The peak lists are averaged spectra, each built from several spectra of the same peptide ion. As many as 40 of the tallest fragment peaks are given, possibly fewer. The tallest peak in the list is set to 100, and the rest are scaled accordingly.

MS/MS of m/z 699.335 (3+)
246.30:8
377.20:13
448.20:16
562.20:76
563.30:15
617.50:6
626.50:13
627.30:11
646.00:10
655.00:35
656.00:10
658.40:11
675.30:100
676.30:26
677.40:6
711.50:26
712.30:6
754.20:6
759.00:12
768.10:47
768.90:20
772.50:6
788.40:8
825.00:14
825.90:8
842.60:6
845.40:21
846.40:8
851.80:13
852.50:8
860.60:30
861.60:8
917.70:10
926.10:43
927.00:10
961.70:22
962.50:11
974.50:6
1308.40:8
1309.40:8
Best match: EALHPEIDGC(+57.02)EGILNAMAR
Estimated probability: 0.99
Modifications: carbamidomethylation on C10; Formula: C87H142N26O30S2; Intensity explained: 80%; Bonds covered: 9 of 18; From protein: D-mannonate oxidoreductase (uxuB, P39160); Residues: 99-117; Protein's organism: Escherichia coli
Fragment matches:
  246.30 y2+
  377.20 y3+
  448.20 y4+
  562.20 y5+
  563.30 y5+ isotope
  617.50 b11-H2O++
  626.50 b11++
  646.00 b12-H2O++
  655.00 b12++
  675.30 y6+
  676.30 y6+ isotope
  711.50 b13++
  759.00 b14-H2O++
  768.10 b14++
  772.50 b7-H2O+
  788.40 y7+
  825.00 b15++
  845.40 y8+
  846.40 y8+ isotope
  860.60 b16++
  926.10 b17++
  961.70 b18++
  974.50 y9+
  1308.40 b12+
  1309.40 b12+ isotope

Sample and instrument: Biological source: Escherichia coli. Fragmentation: CID. MS2 resolution: low (0.5 m/z tolerance).